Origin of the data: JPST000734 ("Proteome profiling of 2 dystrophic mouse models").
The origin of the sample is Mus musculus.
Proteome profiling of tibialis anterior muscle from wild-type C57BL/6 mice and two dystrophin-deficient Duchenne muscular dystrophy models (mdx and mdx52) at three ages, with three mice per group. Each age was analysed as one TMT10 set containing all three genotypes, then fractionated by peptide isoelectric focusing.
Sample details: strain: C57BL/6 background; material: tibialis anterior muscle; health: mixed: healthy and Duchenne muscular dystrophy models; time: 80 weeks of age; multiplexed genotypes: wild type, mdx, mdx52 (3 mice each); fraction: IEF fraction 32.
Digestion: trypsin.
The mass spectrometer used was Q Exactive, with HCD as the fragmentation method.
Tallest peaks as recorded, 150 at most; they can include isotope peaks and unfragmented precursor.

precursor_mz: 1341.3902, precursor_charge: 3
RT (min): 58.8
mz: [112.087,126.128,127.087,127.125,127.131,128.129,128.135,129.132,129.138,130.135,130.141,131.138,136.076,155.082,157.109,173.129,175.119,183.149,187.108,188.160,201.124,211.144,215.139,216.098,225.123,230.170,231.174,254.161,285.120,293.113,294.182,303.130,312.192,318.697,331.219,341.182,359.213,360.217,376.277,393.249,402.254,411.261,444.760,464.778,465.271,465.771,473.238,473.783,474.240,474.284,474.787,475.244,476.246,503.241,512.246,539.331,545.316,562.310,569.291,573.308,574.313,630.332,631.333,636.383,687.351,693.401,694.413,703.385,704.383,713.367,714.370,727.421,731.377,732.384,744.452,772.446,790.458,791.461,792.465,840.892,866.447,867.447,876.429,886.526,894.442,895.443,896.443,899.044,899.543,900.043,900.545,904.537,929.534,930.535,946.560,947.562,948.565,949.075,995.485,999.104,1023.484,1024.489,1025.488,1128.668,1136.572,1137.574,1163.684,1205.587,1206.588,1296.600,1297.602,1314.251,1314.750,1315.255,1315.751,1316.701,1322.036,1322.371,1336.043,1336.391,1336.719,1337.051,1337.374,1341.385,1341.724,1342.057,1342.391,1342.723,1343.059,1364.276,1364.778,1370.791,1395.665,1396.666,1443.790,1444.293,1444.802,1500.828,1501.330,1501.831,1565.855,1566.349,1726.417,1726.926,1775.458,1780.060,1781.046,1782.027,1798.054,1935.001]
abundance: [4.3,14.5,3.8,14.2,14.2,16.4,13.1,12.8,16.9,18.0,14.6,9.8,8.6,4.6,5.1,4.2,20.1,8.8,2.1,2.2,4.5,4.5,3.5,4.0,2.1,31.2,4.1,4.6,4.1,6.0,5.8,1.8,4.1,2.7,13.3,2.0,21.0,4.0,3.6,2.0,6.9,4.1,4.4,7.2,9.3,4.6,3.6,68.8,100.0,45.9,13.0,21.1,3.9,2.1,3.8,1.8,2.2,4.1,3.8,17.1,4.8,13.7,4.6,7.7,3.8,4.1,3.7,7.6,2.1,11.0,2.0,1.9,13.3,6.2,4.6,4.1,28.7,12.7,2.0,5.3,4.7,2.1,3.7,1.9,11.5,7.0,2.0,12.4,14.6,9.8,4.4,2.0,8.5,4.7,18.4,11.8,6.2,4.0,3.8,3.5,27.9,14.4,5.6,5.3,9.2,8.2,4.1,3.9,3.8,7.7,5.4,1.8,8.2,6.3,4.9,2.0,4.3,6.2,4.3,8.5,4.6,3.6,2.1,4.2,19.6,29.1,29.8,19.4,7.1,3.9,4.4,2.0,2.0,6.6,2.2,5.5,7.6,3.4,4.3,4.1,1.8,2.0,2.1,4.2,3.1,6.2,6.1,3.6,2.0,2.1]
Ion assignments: 175.12: y1 +R; 539.33: y5; 636.38: y6 +P; 318.70: y6^2; 693.40: y7 +G; 790.46: y8 +P; 946.56: y9 +R; 473.78: y9^2; 899.04: y17^2; 999.10: y19^2 +TV; 1314.25: y26^2; 1443.79: y28^2 +C[Carbamidomethyl]V; 359.21: b1 +[TMT6plex]-E; 474.24: b2 +D; 573.31: b3 +V; 630.33: b4 +G; 731.38: b5 +T; 894.44: b6 +Y; 1023.48: b7 +E; 1136.57: b8 +L; 1296.60: b9 +C[Carbamidomethyl]; 1395.67: b10 +V; 157.11: y1-18; 929.53: y9-17; 465.27: y9-17^2; 1780.06: y17-17; 713.37: b5-18; 876.43: b6-18; 331.22: a1; 545.32: a3; 703.39: a5; 866.45: a6; 995.49: a7; 1341.39: precursor^3; 127.09: PG-28 internal; 155.08: PG internal; 173.13: SI-28 internal; 183.15: PI-28 internal; 187.11: VS internal; 201.12: SI internal; 211.14: PI internal; 215.14: IT internal; 216.10: NT internal; 254.16: RP internal; 285.12: SNT-18 internal; 293.11: YE internal; 294.18: PIT-18 internal; 303.13: SNT internal; 312.19: PIT internal; 411.26: ITVP internal; 112.09: R-17 immonium; 136.08: Y immonium; 230.17: cleaved tag; 126.13: reporter; 127.13: reporter; 127.13: reporter; 128.13: reporter; 128.14: reporter; 129.13: reporter; 129.14: reporter; 130.14: reporter; 130.14: reporter; 131.14: reporter; 231.17: cleaved tag+i; 360.22: b1+i; 465.77: y9-17^2+i; 474.28: y9^2+i; 474.79: y9^2+2i; 475.24: b2+i; 476.25: b2+2i; 574.31: b3+i; 631.33: b4+i; 704.38: a5+i; 714.37: b5-18+i; 732.38: b5+i; 791.46: y8+i; 792.47: y8+2i; 867.45: a6+i; 895.44: b6+i; 896.44: b6+2i; 899.54: y17^2+i; 900.04: y17^2+2i; 900.55: y17^2+3i; 930.54: y9-17+i; 947.56: y9+i; 948.57: y9+2i; 1024.49: b7+i; 1025.49: b7+2i; 1137.57: b8+i; 1297.60: b9+i; 1341.72: precursor^3+i; 1342.06: precursor^3+2i; 1342.39: precursor^3+3i; 1444.29: y28^2+i; 1444.80: y28^2+2i
Plausible peptides:
* [TMT6plex]-EDVGTYELC[Carbamidomethyl]VSNTAGSITVPITVIVLDRPGPPGPIR, 99%
PTMs: a TMT 6/10/11-plex tag on the N-terminus and carbamidomethylation on C9; Calculated monoisotopic mass: 4021.1397 Da; Matched intensity: 82%